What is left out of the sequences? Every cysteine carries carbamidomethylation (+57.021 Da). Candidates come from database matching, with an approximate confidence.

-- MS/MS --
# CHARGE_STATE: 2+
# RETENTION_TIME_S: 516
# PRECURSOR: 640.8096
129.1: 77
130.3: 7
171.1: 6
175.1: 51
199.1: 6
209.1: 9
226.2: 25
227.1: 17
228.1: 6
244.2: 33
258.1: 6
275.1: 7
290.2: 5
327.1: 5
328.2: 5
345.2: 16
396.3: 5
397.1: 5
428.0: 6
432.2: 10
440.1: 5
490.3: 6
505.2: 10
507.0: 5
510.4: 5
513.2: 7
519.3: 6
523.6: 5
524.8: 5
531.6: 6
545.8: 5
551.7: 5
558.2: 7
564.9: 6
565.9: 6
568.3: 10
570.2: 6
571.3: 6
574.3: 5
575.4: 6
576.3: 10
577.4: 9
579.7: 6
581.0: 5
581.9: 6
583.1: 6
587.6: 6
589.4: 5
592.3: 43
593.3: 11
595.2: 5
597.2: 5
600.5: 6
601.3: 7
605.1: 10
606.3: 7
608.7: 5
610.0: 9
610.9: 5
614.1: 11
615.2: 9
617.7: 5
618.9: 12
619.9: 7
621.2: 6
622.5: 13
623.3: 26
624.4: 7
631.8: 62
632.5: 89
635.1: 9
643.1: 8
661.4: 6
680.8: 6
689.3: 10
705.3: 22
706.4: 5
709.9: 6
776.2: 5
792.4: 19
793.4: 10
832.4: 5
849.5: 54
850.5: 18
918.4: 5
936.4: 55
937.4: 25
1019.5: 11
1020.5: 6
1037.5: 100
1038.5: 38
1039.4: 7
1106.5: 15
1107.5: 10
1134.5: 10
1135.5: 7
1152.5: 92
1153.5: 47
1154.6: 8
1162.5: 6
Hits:
1. KDTSGSISNTDR | very strong
Molecular formula: C49H85N17O23
Matched intensity: 58%
Bonds covered: 10 of 11
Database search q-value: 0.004
Neutral mass: 1279.605 Da
Cleavage: one end was not made by the enzyme
Annotation: 1037.5 (y10) | 1152.5 (y11) | 631.8 (parent-H2O++) | 936.4 (y9) | 849.5 (y8) | 175.1 (y1) | 1153.5 (y11 isotope) | 592.3 (y5) | 1038.5 (y10 isotope) | 244.2 (b2) | 226.2 (b2-H2O) | 937.4 (y9 isotope) | 705.3 (y6) | 792.4 (y7) | 850.5 (y8 isotope) | 345.2 (b3) | 1106.5 (b11) | 1019.5 (y10-H2O) | 593.3 (y5 isotope) | 505.2 (y4) | 576.3 (b6) | 432.2 (b4) | 1107.5 (b11 isotope) | 689.3 (b7) | 793.4 (y7 isotope) | 1134.5 (y11-H2O) | 661.4 (a7) | 519.3 (y10++) | 706.4 (y6 isotope) | 574.3 (y5-H2O) | 328.2 (b3-NH3) | 918.4 (y9-H2O) | 290.2 (y2) | 832.4 (y8-NH3) | 327.1 (b3-H2O)

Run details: Biological source: Sus scrofa domesticus. Extracellular vesicles isolated by differential ultracentrifugation and 0.22 µm filtration; lysed in 8 M urea, trypsin digested; nano-LC C18 75 min gradient on UltiMate 3000 coupled to Orbitrap Fusion Lumos, positive mode, data-dependent acquisition. Recorded for this sample: strain: Duroc; material: seminal plasma extracellular vesicles; method: nano-LC C18, Orbitrap Fusion Lumos, positive mode, data-dependent acquisition. Peptides were produced with trypsin as the protease. The method of fragmentation was HCD. Fragment m/z values are accurate only to about 0.5.